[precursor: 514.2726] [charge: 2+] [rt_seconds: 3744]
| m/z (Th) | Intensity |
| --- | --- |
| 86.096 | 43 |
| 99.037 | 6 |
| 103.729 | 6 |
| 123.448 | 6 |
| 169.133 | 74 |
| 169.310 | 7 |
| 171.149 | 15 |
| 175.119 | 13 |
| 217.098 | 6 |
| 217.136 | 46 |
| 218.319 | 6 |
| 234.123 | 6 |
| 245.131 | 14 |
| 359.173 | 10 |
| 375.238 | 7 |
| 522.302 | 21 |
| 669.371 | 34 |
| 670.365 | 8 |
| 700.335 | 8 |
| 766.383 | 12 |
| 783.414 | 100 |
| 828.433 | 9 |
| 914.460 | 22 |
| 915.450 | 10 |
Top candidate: LMNFFLSR
Reliability: very high
Runners-up: none
Modified residues: none | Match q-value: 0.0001 | Residues whose order the peaks leave open: none
Labelled peaks:
| m/z | ion |
|---|---|
| 86.096 | imm(L/I) |
| 175.119 | y1+ |
| 217.136 | a2+ |
| 245.131 | b2+ |
| 359.173 | b3+ |
| 375.238 | y3+ |
| 522.302 | y4+ |
| 669.371 | y5+ |
| 766.383 | b6+ |
| 783.414 | y6+ |
| 914.460 | y7+ |

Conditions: Source species: Arabidopsis thaliana. The protease here was trypsin. Acquisition details: instrument Orbitrap Eclipse, fragmentation HCD.